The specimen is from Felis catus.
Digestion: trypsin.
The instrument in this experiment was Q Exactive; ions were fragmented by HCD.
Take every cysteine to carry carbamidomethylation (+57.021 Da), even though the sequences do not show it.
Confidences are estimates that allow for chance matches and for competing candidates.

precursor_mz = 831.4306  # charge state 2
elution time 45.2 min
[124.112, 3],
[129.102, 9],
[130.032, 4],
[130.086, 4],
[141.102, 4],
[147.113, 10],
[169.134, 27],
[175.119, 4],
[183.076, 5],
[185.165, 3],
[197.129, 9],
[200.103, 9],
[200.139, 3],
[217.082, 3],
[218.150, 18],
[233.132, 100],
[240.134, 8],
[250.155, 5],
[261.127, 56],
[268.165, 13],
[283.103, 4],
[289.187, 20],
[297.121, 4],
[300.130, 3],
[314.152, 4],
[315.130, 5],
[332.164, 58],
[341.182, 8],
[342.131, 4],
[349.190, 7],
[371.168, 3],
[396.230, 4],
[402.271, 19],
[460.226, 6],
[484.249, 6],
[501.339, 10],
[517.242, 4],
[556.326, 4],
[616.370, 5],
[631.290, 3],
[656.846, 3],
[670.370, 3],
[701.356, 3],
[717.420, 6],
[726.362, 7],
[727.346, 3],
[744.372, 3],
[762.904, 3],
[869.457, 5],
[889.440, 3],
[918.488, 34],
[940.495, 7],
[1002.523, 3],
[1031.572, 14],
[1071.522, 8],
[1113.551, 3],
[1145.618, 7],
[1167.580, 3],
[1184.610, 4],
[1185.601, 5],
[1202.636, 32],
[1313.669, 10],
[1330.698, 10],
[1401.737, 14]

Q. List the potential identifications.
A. M(+15.99)IAQGNLSNTDVLAAK
Match confidence: very high, 99%

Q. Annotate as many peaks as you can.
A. 129.10: y1-H2O, 130.09: y1-NH3, 147.11: y1, 197.13: b2-CH4SO, 200.10: internal AQ, 200.14: y2-H2O, 217.08: internal TD, 218.15: y2, 233.13: a2, 261.13: b2, 268.17: b3-CH4SO, 289.19: y3, 300.13: internal QGN, 314.15: b3-H2O, 332.16: b3, 371.17: internal AQGN, 402.27: y4, 460.23: b4, 501.34: y5, 517.24: b5, 616.37: y6, 631.29: b6, 656.85: y13-H2O++, 717.42: y7, 726.36: b7-H2O, 727.35: b7-NH3, 744.37: b7, 918.49: y9, 1031.57: y10, 1145.62: y11, 1185.60: y12-NH3, 1202.64: y12, 1313.67: y13-NH3, 1330.70: y13, 1401.74: y14